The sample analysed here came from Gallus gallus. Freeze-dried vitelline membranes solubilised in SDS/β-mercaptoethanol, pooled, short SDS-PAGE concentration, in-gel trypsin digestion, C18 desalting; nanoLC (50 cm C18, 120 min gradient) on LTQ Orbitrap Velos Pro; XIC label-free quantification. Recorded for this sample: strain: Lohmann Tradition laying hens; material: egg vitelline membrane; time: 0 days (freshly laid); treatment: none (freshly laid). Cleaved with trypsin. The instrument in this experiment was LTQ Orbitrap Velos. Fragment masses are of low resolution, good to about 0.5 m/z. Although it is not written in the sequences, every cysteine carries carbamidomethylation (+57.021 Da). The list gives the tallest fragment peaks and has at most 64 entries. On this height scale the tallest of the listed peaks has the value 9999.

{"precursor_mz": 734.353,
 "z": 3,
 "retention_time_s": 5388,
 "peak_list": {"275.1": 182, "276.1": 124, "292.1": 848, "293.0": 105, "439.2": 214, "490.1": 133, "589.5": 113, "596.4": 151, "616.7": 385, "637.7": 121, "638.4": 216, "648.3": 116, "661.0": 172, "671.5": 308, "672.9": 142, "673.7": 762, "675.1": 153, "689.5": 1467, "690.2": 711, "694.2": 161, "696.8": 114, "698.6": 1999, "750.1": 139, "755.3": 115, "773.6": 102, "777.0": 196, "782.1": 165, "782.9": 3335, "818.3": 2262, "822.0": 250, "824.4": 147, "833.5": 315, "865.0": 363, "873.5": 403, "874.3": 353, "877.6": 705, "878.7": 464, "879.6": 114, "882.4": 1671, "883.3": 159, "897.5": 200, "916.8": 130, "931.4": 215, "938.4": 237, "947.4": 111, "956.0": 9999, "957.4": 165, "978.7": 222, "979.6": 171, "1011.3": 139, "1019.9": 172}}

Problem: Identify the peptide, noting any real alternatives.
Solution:
1) YQFQAWGECDLNTALKTR	0.99

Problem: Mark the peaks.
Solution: 782.9 is y13(2+) | 818.3 is y14(2+) | 882.4 is y15(2+) | 689.5 is y6 or y12(2+) | 292.1 is b2 | 671.5 is y6-H2O | 638.4 is b5 | 439.2 is b3